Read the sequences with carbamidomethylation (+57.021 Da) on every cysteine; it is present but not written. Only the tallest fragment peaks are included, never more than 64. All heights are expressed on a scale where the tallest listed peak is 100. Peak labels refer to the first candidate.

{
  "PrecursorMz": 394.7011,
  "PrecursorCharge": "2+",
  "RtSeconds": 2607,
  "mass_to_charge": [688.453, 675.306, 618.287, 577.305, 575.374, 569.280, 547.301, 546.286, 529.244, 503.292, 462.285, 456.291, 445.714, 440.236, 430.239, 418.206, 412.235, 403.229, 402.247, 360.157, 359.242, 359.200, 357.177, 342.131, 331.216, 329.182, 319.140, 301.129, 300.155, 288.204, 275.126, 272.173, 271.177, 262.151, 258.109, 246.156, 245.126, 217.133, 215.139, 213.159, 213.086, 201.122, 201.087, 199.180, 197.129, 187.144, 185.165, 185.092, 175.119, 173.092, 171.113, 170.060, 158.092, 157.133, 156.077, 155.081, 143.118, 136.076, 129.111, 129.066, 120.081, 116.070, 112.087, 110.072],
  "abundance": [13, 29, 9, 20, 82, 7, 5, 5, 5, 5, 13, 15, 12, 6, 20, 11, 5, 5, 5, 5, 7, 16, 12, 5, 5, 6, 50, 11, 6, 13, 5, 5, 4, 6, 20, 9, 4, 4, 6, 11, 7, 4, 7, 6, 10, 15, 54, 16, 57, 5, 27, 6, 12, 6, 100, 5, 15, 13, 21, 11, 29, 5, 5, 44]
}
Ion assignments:
ion	m/z
imm(H)	110.072
imm(Y)	136.076
a2	143.118
y1	156.077
b2	171.113
internal-GAE	258.109
internal-AEV	300.155
y2-H2O	301.129
y2	319.140
internal-GAEV	357.177
y3	418.206
y4-H2O	529.244
y5	618.287
y6	675.306
Proposed peptides:
1. LGAEVYH 50%
2. IGAEVYH 50%
Precursor neutral mass: 787.388 Da

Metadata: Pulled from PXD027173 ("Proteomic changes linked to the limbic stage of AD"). The sample material stems from Homo sapiens. Sample details: material: brain tissue, entorhinal cortex; clinical group: Alzheimer's disease (Braak stage III-IV); extract: NAS-d3 chemical acetylation, unenriched peptides (global proteome and acetylome). Enzyme: trypsin. Fragmentation by HCD; spectra measured on Q Exactive HF.